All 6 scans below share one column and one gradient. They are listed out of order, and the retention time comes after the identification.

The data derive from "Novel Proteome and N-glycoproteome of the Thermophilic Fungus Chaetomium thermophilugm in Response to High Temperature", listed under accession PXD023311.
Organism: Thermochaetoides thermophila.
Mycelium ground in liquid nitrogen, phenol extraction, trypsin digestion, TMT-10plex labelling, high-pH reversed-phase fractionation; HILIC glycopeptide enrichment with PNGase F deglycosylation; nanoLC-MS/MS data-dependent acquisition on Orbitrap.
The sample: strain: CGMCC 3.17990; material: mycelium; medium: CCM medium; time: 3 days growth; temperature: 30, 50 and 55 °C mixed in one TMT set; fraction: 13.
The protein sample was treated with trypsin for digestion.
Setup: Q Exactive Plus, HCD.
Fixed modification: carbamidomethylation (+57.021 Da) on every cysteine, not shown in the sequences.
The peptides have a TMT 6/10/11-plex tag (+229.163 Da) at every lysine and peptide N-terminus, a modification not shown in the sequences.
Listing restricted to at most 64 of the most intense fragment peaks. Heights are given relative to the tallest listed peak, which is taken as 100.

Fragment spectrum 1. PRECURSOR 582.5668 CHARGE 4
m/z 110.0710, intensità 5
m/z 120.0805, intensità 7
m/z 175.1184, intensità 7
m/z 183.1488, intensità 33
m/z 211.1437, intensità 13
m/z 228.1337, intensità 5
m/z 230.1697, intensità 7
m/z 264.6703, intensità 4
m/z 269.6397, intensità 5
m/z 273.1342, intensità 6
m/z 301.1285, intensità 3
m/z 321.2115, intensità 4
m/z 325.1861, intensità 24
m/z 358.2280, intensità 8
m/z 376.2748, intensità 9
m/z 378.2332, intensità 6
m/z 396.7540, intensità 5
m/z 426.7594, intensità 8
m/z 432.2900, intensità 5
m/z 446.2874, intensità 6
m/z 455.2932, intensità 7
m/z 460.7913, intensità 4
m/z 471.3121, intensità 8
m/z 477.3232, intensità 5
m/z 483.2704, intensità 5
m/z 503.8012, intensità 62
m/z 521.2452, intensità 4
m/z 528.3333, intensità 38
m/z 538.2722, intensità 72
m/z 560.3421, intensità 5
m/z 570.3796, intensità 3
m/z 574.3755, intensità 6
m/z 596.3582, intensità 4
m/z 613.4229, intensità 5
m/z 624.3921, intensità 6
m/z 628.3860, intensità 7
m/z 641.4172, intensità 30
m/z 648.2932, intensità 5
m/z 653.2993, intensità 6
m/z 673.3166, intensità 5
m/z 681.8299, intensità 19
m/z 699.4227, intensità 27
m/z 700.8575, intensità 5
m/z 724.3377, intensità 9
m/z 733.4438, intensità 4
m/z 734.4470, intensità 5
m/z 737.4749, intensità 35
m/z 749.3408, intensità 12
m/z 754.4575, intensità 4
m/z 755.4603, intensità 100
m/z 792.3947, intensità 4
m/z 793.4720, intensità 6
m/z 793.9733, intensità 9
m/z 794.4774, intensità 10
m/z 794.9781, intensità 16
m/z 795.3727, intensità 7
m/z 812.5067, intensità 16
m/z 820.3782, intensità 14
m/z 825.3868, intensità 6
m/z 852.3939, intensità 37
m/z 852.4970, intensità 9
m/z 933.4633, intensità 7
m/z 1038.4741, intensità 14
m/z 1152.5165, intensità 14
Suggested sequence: QIGINPIPLNWGAADPHER
Estimated probability: 99%
Matched peaks:
| m/z | ion |
|---|---|
| 110.0710 | immonium H |
| 175.1184 | y1 |
| 183.1488 | int(PI-CO) |
| 211.1437 | int(PI) |
| 228.1337 | int(IN) |
| 230.1697 | cleaved tag |
| 269.6397 | y4 2+ |
| 273.1342 | int(NW-CO) |
| 301.1285 | int(NW) |
| 325.1861 | int(INP) |
| 358.2280 | b1 |
| 471.3121 | b2 |
| 521.2452 | y4-NH3 |
| 528.3333 | b3 |
| 538.2722 | y4 |
| 613.4229 | a4 |
| 624.3921 | b4-NH3 |
| 641.4172 | b4 |
| 653.2993 | y5 |
| 673.3166 | y12-NH3 2+ |
| 681.8299 | y12 2+ |
| 724.3377 | y6 |
| 755.4603 | b5 |
| 795.3727 | y7 |
| 852.3939 | y8 |
| 1038.4741 | y9 |
| 1152.5165 | y10 |
Likely also present: VVEAAILATSQEER, charge 3, m/z 582.32; its peaks: b4 628.3860, y5 648.2932, b5 699.4227, y6 749.3408, b6 812.5067, y7 820.3782, y8 933.4633
Eluted at 27.7 min

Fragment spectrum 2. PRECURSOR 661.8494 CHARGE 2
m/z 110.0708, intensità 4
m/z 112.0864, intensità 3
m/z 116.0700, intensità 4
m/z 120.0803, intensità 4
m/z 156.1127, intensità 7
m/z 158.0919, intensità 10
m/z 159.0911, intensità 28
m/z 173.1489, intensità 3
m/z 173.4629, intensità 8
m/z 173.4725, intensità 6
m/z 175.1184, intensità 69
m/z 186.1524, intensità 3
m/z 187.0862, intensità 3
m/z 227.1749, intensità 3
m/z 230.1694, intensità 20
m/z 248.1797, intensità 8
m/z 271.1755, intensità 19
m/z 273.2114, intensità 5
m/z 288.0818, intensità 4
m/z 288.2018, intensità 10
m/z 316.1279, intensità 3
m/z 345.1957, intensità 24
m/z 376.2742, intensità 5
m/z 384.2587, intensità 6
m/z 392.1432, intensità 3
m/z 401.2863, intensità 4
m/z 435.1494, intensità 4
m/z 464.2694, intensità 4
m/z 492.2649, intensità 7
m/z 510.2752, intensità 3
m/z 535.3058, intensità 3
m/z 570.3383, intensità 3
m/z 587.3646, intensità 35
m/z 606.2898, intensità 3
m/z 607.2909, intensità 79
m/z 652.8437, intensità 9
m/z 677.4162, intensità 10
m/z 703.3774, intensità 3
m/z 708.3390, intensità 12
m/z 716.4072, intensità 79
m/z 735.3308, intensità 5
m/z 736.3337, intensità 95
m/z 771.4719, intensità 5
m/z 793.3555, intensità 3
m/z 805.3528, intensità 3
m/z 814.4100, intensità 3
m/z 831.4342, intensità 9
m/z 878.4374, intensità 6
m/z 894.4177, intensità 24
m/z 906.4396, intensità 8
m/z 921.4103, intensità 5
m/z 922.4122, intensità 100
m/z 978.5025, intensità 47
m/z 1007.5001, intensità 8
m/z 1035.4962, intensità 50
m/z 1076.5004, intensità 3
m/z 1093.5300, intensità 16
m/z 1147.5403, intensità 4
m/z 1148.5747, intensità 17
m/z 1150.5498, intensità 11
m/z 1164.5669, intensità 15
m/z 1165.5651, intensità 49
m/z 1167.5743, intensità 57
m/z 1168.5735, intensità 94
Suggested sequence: DFDEWILR
Estimated probability: 99%
Matched peaks:
| m/z | ion |
|---|---|
| 112.0864 | immonium R-NH3 |
| 120.0803 | immonium F |
| 158.0919 | y1-NH3 |
| 159.0911 | immonium W |
| 175.1184 | y1 |
| 227.1749 | int(IL) |
| 230.1694 | cleaved tag |
| 271.1755 | y2-NH3 |
| 288.2018 | y2 |
| 316.1279 | int(EW) |
| 345.1957 | b1 |
| 384.2587 | y3-NH3 |
| 392.1432 | int(FDE) |
| 401.2863 | y3 |
| 464.2694 | a2 |
| 492.2649 | b2 |
| 570.3383 | y4-NH3 |
| 587.3646 | y4 |
| 607.2909 | b3 |
| 652.8437 | p-H2O 2+ |
| 708.3390 | a4 |
| 716.4072 | y5 |
| 736.3337 | b4 |
| 814.4100 | y6-NH3 |
| 831.4342 | y6 |
| 894.4177 | a5 |
| 922.4122 | b5 |
| 978.5025 | y7 |
| 1007.5001 | a6 |
| 1035.4962 | b6 |
| 1148.5747 | b7 |
Eluted at 31.6 min

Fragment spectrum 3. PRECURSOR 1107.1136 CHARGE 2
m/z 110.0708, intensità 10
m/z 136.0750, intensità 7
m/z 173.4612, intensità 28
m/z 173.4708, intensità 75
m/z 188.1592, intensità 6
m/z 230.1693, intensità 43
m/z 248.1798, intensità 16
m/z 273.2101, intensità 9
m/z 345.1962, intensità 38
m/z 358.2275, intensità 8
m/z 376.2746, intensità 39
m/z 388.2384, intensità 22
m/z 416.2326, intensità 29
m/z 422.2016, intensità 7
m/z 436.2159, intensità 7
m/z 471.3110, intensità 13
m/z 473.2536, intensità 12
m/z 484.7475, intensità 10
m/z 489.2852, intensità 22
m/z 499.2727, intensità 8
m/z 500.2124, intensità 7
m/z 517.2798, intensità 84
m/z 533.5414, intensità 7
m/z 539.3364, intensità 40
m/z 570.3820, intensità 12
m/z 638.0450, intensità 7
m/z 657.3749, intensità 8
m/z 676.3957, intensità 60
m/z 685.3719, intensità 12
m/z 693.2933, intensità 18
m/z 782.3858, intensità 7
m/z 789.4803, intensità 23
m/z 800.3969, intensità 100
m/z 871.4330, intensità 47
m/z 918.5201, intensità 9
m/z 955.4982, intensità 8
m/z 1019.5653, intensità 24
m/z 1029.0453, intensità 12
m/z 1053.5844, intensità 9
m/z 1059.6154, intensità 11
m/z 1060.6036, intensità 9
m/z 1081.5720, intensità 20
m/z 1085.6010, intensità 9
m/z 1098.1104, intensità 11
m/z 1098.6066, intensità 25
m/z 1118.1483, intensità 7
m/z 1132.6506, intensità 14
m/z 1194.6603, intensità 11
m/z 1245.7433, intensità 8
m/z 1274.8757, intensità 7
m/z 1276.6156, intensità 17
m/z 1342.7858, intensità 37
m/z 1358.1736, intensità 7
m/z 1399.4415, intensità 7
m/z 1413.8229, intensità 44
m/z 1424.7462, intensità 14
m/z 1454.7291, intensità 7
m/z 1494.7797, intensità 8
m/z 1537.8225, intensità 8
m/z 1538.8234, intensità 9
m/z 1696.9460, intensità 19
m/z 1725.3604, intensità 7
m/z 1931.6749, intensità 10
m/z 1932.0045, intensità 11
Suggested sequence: DATPADAPIITEIHYK
Estimated probability: 99%
Matched peaks:
| m/z | ion |
|---|---|
| 110.0708 | immonium H |
| 136.0750 | immonium Y |
| 230.1693 | cleaved tag |
| 345.1962 | b1 |
| 376.2746 | y1 |
| 388.2384 | a2 |
| 416.2326 | b2 |
| 489.2852 | a3 |
| 499.2727 | b3-H2O |
| 517.2798 | b3 |
| 539.3364 | y2 |
| 657.3749 | a5 |
| 676.3957 | y3 |
| 685.3719 | b5 |
| 782.3858 | b6-H2O |
| 789.4803 | y4 |
| 800.3969 | b6 |
| 871.4330 | b7 |
| 918.5201 | y5 |
| 1019.5653 | y6 |
| 1081.5720 | b9 |
| 1098.1104 | p-H2O 2+ |
| 1098.6066 | p-NH3 2+ |
| 1132.6506 | y7 |
| 1194.6603 | b10 |
| 1245.7433 | y8 |
| 1342.7858 | y9 |
| 1413.8229 | y10 |
| 1424.7462 | b12 |
| 1537.8225 | b13 |
| 1538.8234 | b13 isotope |
| 1696.9460 | y13 |
Eluted at 23.9 min

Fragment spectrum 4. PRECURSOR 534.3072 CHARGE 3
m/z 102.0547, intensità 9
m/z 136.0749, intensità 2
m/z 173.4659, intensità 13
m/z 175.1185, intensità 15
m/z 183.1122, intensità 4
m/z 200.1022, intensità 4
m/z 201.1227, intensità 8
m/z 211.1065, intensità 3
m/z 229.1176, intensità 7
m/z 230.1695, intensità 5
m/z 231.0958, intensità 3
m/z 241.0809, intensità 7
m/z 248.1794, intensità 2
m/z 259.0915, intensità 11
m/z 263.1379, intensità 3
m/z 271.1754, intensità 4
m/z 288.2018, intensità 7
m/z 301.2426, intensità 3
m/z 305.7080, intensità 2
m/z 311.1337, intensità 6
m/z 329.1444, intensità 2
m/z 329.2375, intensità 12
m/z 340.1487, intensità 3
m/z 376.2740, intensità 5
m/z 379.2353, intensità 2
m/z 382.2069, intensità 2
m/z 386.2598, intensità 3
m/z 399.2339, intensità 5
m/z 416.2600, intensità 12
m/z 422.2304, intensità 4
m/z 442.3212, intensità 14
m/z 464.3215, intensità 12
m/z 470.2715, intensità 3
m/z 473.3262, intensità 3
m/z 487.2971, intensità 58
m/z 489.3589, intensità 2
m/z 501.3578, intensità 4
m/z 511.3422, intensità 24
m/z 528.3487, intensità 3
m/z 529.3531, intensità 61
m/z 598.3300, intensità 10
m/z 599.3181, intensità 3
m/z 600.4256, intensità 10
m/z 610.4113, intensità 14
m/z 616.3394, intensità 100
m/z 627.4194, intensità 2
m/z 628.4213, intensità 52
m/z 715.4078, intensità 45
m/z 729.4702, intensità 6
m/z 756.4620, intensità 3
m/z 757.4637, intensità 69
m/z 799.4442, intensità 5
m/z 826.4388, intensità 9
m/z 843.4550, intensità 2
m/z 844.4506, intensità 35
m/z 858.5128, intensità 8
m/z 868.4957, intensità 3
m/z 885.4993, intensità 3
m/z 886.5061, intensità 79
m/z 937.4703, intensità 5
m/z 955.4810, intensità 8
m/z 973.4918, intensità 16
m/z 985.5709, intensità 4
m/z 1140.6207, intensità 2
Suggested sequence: VLSVEEVEAQLR
Estimated probability: 99%
Matched peaks:
| m/z | ion |
|---|---|
| 102.0547 | immonium E |
| 175.1185 | y1 |
| 183.1122 | int(LS-H2O) |
| 200.1022 | int(AQ) |
| 201.1227 | int(LS) |
| 211.1065 | int(VE-H2O) |
| 229.1176 | int(VE) |
| 230.1695 | cleaved tag |
| 231.0958 | int(EE-CO) |
| 241.0809 | int(EE-H2O) |
| 259.0915 | int(EE) |
| 271.1754 | y2-NH3 |
| 288.2018 | y2 |
| 301.2426 | a1 |
| 311.1337 | int(EAQ-H2O) |
| 329.1444 | int(EAQ) |
| 329.2375 | b1 |
| 399.2339 | y3-NH3 |
| 416.2600 | y3 |
| 442.3212 | b2 |
| 470.2715 | y4-NH3 |
| 487.2971 | y4 |
| 501.3578 | a3 |
| 511.3422 | b3-H2O |
| 529.3531 | b3 |
| 598.3300 | y5-H2O |
| 599.3181 | y5-NH3 |
| 600.4256 | a4 |
| 610.4113 | b4-H2O |
| 616.3394 | y5 |
| 628.4213 | b4 |
| 715.4078 | y6 |
| 729.4702 | a5 |
| 757.4637 | b5 |
| 826.4388 | y7-H2O |
| 844.4506 | y7 |
| 858.5128 | a6 |
| 868.4957 | b6-H2O |
| 886.5061 | b6 |
| 955.4810 | y8-H2O |
| 973.4918 | y8 |
| 985.5709 | b7 |
Eluted at 30.0 min

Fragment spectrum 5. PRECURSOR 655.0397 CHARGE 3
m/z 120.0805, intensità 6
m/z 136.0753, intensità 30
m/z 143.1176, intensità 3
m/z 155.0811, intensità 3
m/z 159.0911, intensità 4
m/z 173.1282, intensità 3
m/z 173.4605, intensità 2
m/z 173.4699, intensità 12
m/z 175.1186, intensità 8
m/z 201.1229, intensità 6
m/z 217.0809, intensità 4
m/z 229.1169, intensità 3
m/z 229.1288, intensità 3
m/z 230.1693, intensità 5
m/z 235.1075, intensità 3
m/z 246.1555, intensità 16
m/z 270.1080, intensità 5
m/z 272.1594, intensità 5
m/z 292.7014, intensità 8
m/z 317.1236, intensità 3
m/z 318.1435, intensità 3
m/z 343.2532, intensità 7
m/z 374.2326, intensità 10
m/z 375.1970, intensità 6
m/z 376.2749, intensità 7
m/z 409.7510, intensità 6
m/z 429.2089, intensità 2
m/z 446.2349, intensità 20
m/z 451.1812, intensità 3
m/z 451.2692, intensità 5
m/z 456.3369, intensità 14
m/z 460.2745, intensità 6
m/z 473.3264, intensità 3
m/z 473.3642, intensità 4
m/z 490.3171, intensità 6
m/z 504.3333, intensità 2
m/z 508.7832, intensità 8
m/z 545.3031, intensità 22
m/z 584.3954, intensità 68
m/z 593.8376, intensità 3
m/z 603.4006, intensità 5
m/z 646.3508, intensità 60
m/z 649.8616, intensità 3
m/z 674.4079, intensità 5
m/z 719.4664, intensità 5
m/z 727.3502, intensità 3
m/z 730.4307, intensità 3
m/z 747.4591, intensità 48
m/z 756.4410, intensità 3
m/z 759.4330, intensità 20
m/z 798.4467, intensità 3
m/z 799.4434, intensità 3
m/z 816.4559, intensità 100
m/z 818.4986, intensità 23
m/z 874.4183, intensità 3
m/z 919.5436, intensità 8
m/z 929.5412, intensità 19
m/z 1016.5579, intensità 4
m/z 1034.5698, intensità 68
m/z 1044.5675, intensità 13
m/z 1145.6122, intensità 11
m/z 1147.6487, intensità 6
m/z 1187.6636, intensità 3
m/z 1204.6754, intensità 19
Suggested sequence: LLQYATDIGITVAEAR
Estimated probability: 99%
Matched peaks:
| m/z | ion |
|---|---|
| 136.0753 | immonium Y |
| 173.1282 | int(TV-CO) |
| 175.1186 | y1 |
| 201.1229 | int(TV) |
| 217.0809 | int(TD) |
| 229.1169 | int(DI) |
| 229.1288 | y2-NH3 |
| 230.1693 | cleaved tag |
| 235.1075 | int(YA) |
| 246.1555 | y2 |
| 272.1594 | int(GIT) |
| 343.2532 | b1 |
| 375.1970 | y3 |
| 429.2089 | y4-NH3 |
| 446.2349 | y4 |
| 451.1812 | int(YATD) |
| 456.3369 | b2 |
| 545.3031 | y5 |
| 584.3954 | b3 |
| 646.3508 | y6 |
| 719.4664 | a4 |
| 730.4307 | b4-NH3 |
| 747.4591 | b4 |
| 759.4330 | y7 |
| 798.4467 | y8-H2O |
| 799.4434 | y8-H2O isotope |
| 816.4559 | y8 |
| 818.4986 | b5 |
| 919.5436 | b6 |
| 929.5412 | y9 |
| 1016.5579 | b7-H2O |
| 1034.5698 | b7 |
| 1044.5675 | y10 |
| 1145.6122 | y11 |
| 1147.6487 | b8 |
| 1204.6754 | b9 |
Eluted at 35.8 min

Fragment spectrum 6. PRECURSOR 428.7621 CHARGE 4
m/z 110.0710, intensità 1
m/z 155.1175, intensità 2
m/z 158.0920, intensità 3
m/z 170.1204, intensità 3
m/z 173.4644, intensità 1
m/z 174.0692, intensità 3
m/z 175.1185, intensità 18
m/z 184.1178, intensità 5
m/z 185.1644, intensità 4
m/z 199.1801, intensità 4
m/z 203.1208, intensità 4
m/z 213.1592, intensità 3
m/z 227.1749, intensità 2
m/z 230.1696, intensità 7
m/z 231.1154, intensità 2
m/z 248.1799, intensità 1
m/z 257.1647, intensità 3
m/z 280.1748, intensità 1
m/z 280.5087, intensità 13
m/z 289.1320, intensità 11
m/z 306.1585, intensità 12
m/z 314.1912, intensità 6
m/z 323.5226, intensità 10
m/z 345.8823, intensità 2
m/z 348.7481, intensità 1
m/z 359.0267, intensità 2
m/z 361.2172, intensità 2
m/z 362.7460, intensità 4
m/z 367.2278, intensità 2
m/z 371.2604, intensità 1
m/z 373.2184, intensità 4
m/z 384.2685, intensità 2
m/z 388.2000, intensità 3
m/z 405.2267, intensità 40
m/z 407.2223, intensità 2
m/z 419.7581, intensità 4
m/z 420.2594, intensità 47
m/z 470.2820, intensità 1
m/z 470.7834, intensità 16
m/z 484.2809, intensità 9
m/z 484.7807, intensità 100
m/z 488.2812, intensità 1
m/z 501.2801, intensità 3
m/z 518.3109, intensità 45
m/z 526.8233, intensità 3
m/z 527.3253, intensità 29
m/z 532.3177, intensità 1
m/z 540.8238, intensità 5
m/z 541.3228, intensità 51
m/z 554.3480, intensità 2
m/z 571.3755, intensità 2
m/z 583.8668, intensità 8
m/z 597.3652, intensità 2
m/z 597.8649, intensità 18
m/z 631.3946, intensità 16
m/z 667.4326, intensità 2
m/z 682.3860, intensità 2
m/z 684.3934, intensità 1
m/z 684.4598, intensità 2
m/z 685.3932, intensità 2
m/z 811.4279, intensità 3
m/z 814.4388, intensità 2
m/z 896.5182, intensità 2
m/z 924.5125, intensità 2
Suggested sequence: HKDELLIVMR
Estimated probability: 99%
Matched peaks:
| m/z | ion |
|---|---|
| 110.0710 | immonium H |
| 158.0920 | y1-NH3 |
| 175.1185 | y1 |
| 184.1178 | b1 2+ |
| 185.1644 | int(IV-CO) |
| 199.1801 | int(LL-CO) |
| 203.1208 | int(VM-CO) |
| 213.1592 | int(IV) |
| 227.1749 | int(LL) |
| 230.1696 | cleaved tag |
| 231.1154 | int(VM) |
| 280.5087 | b3 3+ |
| 289.1320 | y2-NH3 |
| 306.1585 | y2 |
| 323.5226 | b4 3+ |
| 361.2172 | b5 3+ |
| 362.7460 | b2 2+ |
| 367.2278 | b1 |
| 388.2000 | y3-NH3 |
| 405.2267 | y3 |
| 420.2594 | b3 2+ |
| 484.7807 | b4 2+ |
| 501.2801 | y4-NH3 |
| 518.3109 | y4 |
| 532.3177 | b5-H2O 2+ |
| 541.3228 | b5 2+ |
| 597.8649 | b6 2+ |
| 631.3946 | y5 |
Eluted at 19.2 min